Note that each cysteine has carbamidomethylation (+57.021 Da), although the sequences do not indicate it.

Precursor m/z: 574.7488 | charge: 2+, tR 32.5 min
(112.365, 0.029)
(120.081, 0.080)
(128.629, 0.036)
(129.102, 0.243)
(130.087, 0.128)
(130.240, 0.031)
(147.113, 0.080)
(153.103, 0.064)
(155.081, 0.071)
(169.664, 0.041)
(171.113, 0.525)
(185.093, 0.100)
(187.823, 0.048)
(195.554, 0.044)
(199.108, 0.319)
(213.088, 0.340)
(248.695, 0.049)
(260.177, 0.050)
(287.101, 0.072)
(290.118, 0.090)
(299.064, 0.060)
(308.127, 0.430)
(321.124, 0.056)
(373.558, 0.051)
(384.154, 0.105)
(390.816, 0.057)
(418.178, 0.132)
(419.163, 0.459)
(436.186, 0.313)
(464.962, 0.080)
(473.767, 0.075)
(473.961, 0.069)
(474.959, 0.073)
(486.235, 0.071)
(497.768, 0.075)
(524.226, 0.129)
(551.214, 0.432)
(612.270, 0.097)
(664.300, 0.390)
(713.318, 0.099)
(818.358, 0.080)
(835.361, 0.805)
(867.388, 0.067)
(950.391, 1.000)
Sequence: TPDGNLDQ(deam)CK
Estimated confidence: confident, 99%
Modifications: deamidation on Q8 | Calculated mass: 1147.4816 Da | Protein: High affinity cationic amino acid transporter 1 (SLC7A1, P30825) | Protein positions: 620-629 | Observed mass: 1147.483 Da | Residues the ladder does not order: G4-N5, Q8-C9
Interpreted peaks: 950.391 -> y8 | 835.361 -> y7 | 171.113 -> a2 | 419.163 -> y3-17 | 551.214 -> y4 | 664.300 -> y5 | 213.088 -> int PD | 199.108 -> b2 | 436.186 -> y3 | 129.102 -> y1-18 | 418.178 -> y3-18 | 524.226 -> y9^2+ | 130.087 -> y1-17 | 384.154 -> int PDGN | 185.093 -> int PD-28 | 713.318 -> b7 | 290.118 -> y2-17 | 147.113 -> y1 | 287.101 -> int DGN

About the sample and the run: This one is from Homo sapiens. Proteolytic enzyme: trypsin. Fragmentation was done with HCD.